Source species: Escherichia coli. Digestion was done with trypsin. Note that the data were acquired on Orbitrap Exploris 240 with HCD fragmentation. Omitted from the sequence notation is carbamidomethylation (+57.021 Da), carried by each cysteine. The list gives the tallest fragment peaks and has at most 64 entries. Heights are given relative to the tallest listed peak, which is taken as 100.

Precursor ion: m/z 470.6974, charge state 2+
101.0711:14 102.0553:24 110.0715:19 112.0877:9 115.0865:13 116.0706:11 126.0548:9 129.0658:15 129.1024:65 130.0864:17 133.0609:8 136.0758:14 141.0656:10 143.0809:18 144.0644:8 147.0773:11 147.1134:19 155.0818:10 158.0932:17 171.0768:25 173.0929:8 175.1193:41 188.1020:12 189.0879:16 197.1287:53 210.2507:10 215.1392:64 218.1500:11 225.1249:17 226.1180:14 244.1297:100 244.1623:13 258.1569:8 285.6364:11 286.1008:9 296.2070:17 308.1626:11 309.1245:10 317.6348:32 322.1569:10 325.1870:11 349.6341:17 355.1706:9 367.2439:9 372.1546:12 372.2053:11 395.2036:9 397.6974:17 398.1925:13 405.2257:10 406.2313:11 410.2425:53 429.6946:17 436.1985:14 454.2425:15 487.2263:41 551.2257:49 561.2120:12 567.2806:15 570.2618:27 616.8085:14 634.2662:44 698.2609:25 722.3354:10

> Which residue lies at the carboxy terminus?
It is arginine (R).

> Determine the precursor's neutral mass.
The neutral mass is 939.380 Da, from (m/z − 1.00728) × 2.

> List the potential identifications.
ELM[Oxidation]DNM[Oxidation]R
Assignment confidence: 99%
Other candidates: none in contention

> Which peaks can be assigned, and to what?
102.0553 -> a1, 112.0877 -> imm. R-NH3, 158.0932 -> y1-NH3, 175.1193 -> y1, 215.1392 -> a2, 225.1249 -> b2-H2O, 258.1569 -> y2-CH4SO, 317.6348 -> y5-CH4SO++, 322.1569 -> y2, 349.6341 -> y5++, 436.1985 -> y3, 487.2263 -> y4-CH4SO, 551.2257 -> y4, 634.2662 -> y5-CH4SO, 698.2609 -> y5